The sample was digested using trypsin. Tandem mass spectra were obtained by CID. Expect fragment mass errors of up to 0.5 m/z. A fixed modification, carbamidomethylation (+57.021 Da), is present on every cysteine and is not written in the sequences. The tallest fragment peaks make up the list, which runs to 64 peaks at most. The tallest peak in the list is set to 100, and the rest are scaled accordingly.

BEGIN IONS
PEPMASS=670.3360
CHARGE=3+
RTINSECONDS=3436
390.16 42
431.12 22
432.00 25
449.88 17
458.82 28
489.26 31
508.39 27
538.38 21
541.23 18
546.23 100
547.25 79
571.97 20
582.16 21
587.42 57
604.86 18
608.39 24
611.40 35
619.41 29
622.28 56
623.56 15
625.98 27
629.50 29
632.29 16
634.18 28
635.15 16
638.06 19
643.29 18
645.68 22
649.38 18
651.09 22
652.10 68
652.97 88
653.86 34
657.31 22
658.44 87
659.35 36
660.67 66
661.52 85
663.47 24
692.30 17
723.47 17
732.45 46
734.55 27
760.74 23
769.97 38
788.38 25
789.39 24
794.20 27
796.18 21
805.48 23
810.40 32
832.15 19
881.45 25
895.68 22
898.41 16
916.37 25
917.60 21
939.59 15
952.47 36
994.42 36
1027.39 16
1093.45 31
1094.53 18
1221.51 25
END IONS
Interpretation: SNQYETASLVQIEGVNTR
ID confidence: almost certain, 99%
Modified residues: none
Molecular formula: C84H137N25O32
Precursor error: +0.0 ppm
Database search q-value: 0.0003
Observed mass: 2007.986 Da
Order taken from the database: S1-E5, T6-A7, I12-E13, N16-R18
Annotated peaks:
| m/z | ion |
|---|---|
| 390.16 | y3 |
| 458.82 | y8++ |
| 489.26 | y4 |
| 508.39 | y9++ |
| 538.38 | b10-H2O++ |
| 546.23 | y5 |
| 608.39 | y11++ |
| 611.40 | b11++ |
| 622.28 | b5 |
| 657.31 | y6-H2O |
| 723.47 | b13-H2O++ |
| 732.45 | b13++ |
| 760.74 | b14++ |
| 788.38 | y7 |
| 794.20 | b7 |
| 810.40 | b15++ |
| 881.45 | b8 |
| 898.41 | y8-H2O |
| 916.37 | y8 |
| 994.42 | b9 |
| 1093.45 | b10 |
| 1094.53 | b10 13C |
| 1221.51 | b11 |